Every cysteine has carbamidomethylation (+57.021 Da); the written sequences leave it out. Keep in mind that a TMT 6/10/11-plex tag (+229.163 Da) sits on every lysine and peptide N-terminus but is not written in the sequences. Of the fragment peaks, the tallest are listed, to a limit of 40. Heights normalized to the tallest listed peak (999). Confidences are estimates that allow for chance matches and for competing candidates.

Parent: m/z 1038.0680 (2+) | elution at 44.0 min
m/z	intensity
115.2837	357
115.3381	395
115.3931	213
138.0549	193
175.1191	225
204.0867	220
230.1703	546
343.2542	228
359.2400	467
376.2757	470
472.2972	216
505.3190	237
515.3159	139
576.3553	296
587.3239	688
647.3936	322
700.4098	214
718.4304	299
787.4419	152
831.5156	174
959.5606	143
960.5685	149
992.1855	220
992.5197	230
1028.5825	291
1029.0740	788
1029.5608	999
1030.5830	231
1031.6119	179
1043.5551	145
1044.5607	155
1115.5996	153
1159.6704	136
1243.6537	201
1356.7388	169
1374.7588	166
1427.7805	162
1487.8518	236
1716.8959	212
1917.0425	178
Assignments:
y1	175.1191
y3	359.2400
b2	515.3159
b12	1716.8959
precursor-H2O²⁺	1029.0740
precursor-NH3²⁺	1029.5608
tag ion	230.1703
Peptide call: REPWLLASQYQDAIR, low
Looks chimeric with: IEDLSQQAQLAAAEK, charge 2, m/z 1037.09; its peaks: y1 376.2757, b2 472.2972, y2 505.3190, y3 576.3553, b3 587.3239, y4 647.3936, b4 700.4098, y5 718.4304, b5 787.4419, y6 831.5156, b7 1043.5551

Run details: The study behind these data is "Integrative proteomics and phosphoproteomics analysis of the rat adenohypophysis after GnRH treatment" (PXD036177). Sample source (organism): Rattus norvegicus. Digested with trypsin. The instrument was Q Exactive HF, and the fragmentation method was HCD.